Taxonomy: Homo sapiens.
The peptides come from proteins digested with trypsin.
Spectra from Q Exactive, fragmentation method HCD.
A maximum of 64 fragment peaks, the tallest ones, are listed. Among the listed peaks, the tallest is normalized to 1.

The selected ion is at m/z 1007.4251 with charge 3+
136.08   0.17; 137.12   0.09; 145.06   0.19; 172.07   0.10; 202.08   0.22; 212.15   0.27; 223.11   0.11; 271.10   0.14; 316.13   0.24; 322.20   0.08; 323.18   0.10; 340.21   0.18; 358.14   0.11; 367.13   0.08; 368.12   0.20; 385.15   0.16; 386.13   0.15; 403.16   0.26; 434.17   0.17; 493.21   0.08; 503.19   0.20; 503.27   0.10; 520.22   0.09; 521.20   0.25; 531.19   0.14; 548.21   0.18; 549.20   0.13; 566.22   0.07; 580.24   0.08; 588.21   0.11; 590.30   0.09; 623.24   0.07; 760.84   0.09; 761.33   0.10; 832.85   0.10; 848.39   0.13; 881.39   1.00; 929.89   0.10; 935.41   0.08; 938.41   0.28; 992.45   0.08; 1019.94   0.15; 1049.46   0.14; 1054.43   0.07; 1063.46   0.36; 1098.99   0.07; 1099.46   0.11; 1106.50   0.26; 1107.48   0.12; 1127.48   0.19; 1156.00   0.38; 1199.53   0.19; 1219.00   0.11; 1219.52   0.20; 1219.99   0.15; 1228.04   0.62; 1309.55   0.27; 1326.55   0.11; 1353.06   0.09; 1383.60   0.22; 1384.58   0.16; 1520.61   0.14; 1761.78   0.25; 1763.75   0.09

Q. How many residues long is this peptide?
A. A total of 34 residues.

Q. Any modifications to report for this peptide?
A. Yes, the peptide bears a heavy SILAC label on K34.

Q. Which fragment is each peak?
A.
mz,ion
136.08,Imm-Y
137.12,y1-H2O
145.06,b2
172.07,int(GN)
202.08,b3
212.15,y2
316.13,b4
322.20,y3-H2O
323.18,y3-NH3
340.21,y3
385.15,b5-H2O
386.13,b5-NH3
403.16,b5
493.21,int(PGSHGG)
503.27,y4
548.21,b6-H2O
549.20,b6-NH3
566.22,b6
590.30,y5
623.24,b7
760.84,y17^2+
832.85,y19^2+
848.39,y9
881.39,y20^2+
929.89,y21-NH3^2+
938.41,y21^2+
992.45,y11
1019.94,y22^2+
1049.46,y12
1054.43,y23-H2O^2+
1063.46,y23^2+
1098.99,y24^2+
1106.50,y13
1127.48,y25^2+
1156.00,y26^2+
1199.53,y27^2+
1219.00,y28-H2O^2+
1219.52,y28-NH3^2+
1228.04,y28^2+
1309.55,y29^2+
1353.06,y30^2+
1383.60,y16
1761.78,y20

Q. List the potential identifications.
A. {"SGGNSYGSGGASYNPGSHGGYGGGSGGGSSYQGK(+8.01)": "high, 99%"}

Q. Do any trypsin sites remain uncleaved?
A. It has none.

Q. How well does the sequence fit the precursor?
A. Taking 1007.4221 as the calculated m/z, the error equals +3.0 ppm.